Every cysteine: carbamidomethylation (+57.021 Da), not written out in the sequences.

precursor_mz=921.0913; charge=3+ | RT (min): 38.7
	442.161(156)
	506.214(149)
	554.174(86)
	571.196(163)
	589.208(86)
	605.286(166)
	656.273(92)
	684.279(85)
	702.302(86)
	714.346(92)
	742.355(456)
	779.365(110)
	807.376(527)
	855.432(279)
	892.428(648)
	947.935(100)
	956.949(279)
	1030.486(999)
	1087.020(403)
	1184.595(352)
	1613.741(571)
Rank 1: ENSEEIFEGIGENESEILHVEN[Deamidated]SR - 0.85 / another sequence or form - 0.15
Modifications: deamidation on N22 | Precursor mass error: +5.7 ppm | Cleavages seen: 11 of 23
Peak labels: 442.161 -> b4-H2O+; 506.214 -> y4+; 571.196 -> b5-H2O+; 589.208 -> b5+; 605.286 -> y5+; 684.279 -> b6-H2O+; 702.302 -> b6+; 714.346 -> y12++; 742.355 -> y6+; 807.376 -> y14++; 855.432 -> y7+; 892.428 -> y16++; 947.935 -> y17-H2O++; 956.949 -> y17++; 1030.486 -> y18++; 1087.020 -> y19++; 1184.595 -> y10+; 1613.741 -> y14+

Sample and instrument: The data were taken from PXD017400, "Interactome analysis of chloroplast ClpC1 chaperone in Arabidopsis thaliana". organism=Arabidopsis thaliana. Experimental condition: material: rosette leaf, StrepTactin affinity eluate. Proteolysis: trypsin. Instrument = Q Exactive.